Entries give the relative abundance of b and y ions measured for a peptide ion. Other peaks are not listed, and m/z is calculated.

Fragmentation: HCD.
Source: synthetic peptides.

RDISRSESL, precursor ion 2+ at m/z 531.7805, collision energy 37
132.102 44.2 "y1"
219.134 69.8 "y2"
272.135 58.2 "b2"
314.680 55.8 "b5^2+"
358.196 18.6 "b6^2+"
385.219 23.3 "b3"
422.717 79.1 "b7^2+"
435.209 7.0 "y4"
466.233 58.2 "b8^2+"
472.251 27.9 "b4"
591.310 9.3 "y5"
628.353 4.7 "b5"
678.342 67.4 "y6"
791.426 100.0 "y7"
906.453 76.8 "y8"

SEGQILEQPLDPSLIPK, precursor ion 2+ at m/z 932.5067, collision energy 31
147.113 7.0 "y1"
217.082 43.0 "b2"
244.166 92.0 "y2"
274.103 10.0 "b3"
357.250 16.0 "y3"
402.162 67.0 "b4"
470.334 3.0 "y4"
490.295 2.0 "y9^2+"
515.246 41.0 "b5"
557.366 1.0 "y5"
628.330 14.0 "b6"
654.419 100.0 "y6"
757.373 10.0 "b7"
769.445 8.0 "y7"
882.529 3.0 "y8"
885.431 11.0 "b8"
979.582 72.0 "y9"
1107.641 16.0 "y10"
1210.595 3.0 "b11"
1236.683 29.0 "y11"
1349.767 31.0 "y12"
1462.852 8.0 "y13"
1620.848 1.0 "b15"

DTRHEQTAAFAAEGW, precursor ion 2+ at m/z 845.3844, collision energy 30
205.097 24.0 "y1"
262.119 34.0 "y2"
391.161 6.0 "y3"
434.699 7.0 "b7^2+"
462.198 6.0 "y4"
470.218 32.0 "b8^2+"
505.736 100.0 "b9^2+"
510.242 3.0 "b4"
533.235 4.0 "y5"
579.270 62.0 "b10^2+"
614.789 72.0 "b11^2+"
639.284 6.0 "b5"
650.307 28.0 "b12^2+"
680.304 3.0 "y6"
714.829 12.0 "b13^2+"
743.339 11.0 "b14^2+"
751.341 1.0 "y7"
767.343 6.0 "b6"
822.378 1.0 "y8"
868.391 5.0 "b7"
939.428 11.0 "b8"
1010.465 25.0 "b9"
1157.533 18.0 "b10"
1228.571 17.0 "b11"
1299.608 13.0 "b12"
1428.650 8.0 "b13"
1485.672 5.0 "b14"

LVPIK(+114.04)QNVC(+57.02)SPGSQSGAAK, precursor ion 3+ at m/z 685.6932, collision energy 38
147.113 14.0 "y1"
213.160 16.0 "b2"
218.150 8.0 "y2"
289.187 5.0 "y3"
346.208 13.0 "y4"
401.706 25.0 "y9^2+"
433.241 24.0 "y5"
445.222 3.0 "y10^2+"
561.299 8.0 "y6"
648.331 16.0 "y7"
705.353 30.0 "y8"
802.405 100.0 "y9"
889.437 32.0 "y10"
1049.468 26.0 "y11"
1148.536 6.0 "y12"
1262.579 6.0 "y13"
1390.638 4.0 "y14"

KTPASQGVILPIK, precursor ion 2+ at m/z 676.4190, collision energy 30
147.113 17.0 "y1"
230.150 22.0 "b2"
260.197 4.0 "y2"
357.250 48.0 "y3"
385.214 1.0 "b8^2+"
398.240 2.0 "b4"
470.334 11.0 "y4"
561.848 100.0 "y11^2+"
583.418 5.0 "y5"
603.366 5.0 "b12^2+"
612.372 18.0 "y12^2+"
670.352 2.0 "b7"
682.486 2.0 "y6"
739.508 12.0 "y7"
769.420 5.0 "b8"
867.566 6.0 "y8"
882.504 8.0 "b9"
954.598 21.0 "y9"
995.588 17.0 "b10"
1025.635 9.0 "y10"
1122.688 74.0 "y11"
1205.725 6.0 "b12"
1223.736 8.0 "y12"

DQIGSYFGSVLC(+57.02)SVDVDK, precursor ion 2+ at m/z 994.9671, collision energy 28
147.113 5.0 "y1"
244.093 100.0 "b2"
262.140 16.0 "y2"
357.177 20.0 "b3"
361.208 7.0 "y3"
414.198 13.0 "b4"
476.235 24.0 "y4"
501.230 9.0 "b5"
575.304 5.0 "y5"
662.336 20.0 "y6"
664.294 9.0 "b6"
744.856 1.0 "y13^2+"
811.362 10.0 "b7"
816.882 2.0 "y15^2+"
822.366 26.0 "y7"
868.384 3.0 "b8"
873.424 17.0 "y16^2+"
935.450 38.0 "y8"
955.416 2.0 "b9"
1034.519 15.0 "y9"
1054.484 2.0 "b10"
1121.551 15.0 "y10"
1167.568 2.0 "b11"
1178.572 57.0 "y11"
1325.641 36.0 "y12"
1488.704 4.0 "y13"
1575.736 1.0 "y14"
1632.757 1.0 "y15"

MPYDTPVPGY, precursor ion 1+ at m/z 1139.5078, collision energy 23
336.155 19.0 "y3"
392.164 1.0 "b3"
507.191 3.0 "b4"
532.277 18.0 "y5"
608.238 21.0 "b5"
633.324 5.0 "y6"
705.291 3.0 "b6"
748.351 1.0 "y7"
804.360 100.0 "b7"
901.412 2.0 "b8"
958.434 4.0 "b9"
1008.467 2.0 "y9"

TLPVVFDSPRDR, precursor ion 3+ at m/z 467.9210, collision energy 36
175.119 32.0 "y1"
215.139 14.0 "b2"
272.154 3.0 "y4^2+"
290.146 4.0 "y2"
315.670 81.0 "y5^2+"
373.183 6.0 "y6^2+"
446.717 26.0 "y7^2+"
496.251 100.0 "y8^2+"
543.300 3.0 "y4"
545.786 58.0 "y9^2+"
594.312 50.0 "y10^2+"
630.332 11.0 "y5"
745.359 5.0 "y6"
892.427 7.0 "y7"
991.496 4.0 "y8"

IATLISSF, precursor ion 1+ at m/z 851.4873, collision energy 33
166.086 6.2 "y1"
185.128 16.7 "b2"
253.118 16.7 "y2"
286.176 100.0 "b3"
340.150 8.3 "y3"
399.260 75.0 "b4"
512.344 10.4 "b5"
599.376 4.2 "b6"

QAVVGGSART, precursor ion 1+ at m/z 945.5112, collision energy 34
200.103 54.0 "b2"
276.167 9.0 "y2"
299.171 100.0 "b3"
347.204 15.0 "y3"
398.240 19.0 "b4"
434.236 6.0 "y4"
455.261 6.0 "b5"
491.257 8.0 "y5"
512.283 3.0 "b6"
548.279 14.0 "y6"
599.315 5.0 "b7"
647.347 11.0 "y7"
670.352 3.0 "b8"
746.416 5.0 "y8"
817.453 6.0 "y9"
826.453 70.0 "b9"

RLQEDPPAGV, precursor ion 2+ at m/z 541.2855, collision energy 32
118.086 9.0 "y1"
175.108 22.0 "y2"
270.192 2.0 "b2"
321.664 5.0 "b5^2+"
343.198 10.0 "y4"
370.190 20.0 "b6^2+"
398.251 5.0 "b3"
418.717 4.0 "b7^2+"
440.250 23.0 "y5"
482.746 1.0 "b9^2+"
527.294 7.0 "b4"
642.321 100.0 "b5"
739.373 39.0 "b6"
907.463 20.0 "b8"
964.485 13.0 "b9"

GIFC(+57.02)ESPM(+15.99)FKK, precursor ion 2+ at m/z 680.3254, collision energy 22
147.113 7.0 "y1"
171.113 5.0 "b2"
275.208 4.0 "y2"
318.181 6.0 "b3"
422.276 4.0 "y3"
478.212 4.0 "b4"
521.738 18.0 "y8^2+"
595.273 100.0 "y9^2+"
607.254 7.0 "b5"
651.815 3.0 "y10^2+"
666.364 11.0 "y5"
694.286 4.0 "b6"
753.396 19.0 "y6"
882.439 17.0 "y7"
938.375 2.0 "b8"
1042.470 18.0 "y8"
1085.443 3.0 "b9"
1189.538 9.0 "y9"
1213.538 5.0 "b10"

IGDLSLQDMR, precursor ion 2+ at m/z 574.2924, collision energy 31
171.113 15.0 "b2"
175.119 7.0 "y1"
286.140 65.0 "b3"
306.159 46.0 "y2"
399.224 3.0 "b4"
421.186 9.0 "y3"
486.256 5.0 "b5"
549.245 25.0 "y4"
662.329 35.0 "y5"
749.361 100.0 "y6"
862.445 32.0 "y7"
977.472 29.0 "y8"
1034.494 81.0 "y9"